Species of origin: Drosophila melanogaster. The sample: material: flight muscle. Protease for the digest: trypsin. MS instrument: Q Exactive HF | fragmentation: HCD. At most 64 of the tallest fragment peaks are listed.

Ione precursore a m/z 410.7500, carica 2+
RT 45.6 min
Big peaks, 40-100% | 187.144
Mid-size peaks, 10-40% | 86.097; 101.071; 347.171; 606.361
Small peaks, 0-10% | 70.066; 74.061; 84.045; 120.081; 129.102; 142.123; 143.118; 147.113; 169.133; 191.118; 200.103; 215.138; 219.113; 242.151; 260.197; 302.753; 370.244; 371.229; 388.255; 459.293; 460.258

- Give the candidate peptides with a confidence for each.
  TIFAQLK
Match confidence: very high, 99%

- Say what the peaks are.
  74.061 [a1] | 84.045 [imm Q-NH3] | 86.097 [imm L/I] | 101.071 [imm Q] | 120.081 [imm F] | 129.102 [y1-H2O] | 147.113 [y1] | 187.144 [a2] | 191.118 [int. FA-CO] | 200.103 [int. AQ] | 215.138 [b2] | 219.113 [int. FA] | 242.151 [int. QL] | 260.197 [y2] | 347.171 [int. FAQ] | 370.244 [y3-H2O] | 371.229 [y3-NH3] | 388.255 [y3] | 459.293 [y4] | 460.258 [int. IFAQ] | 606.361 [y5]

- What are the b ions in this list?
  b2.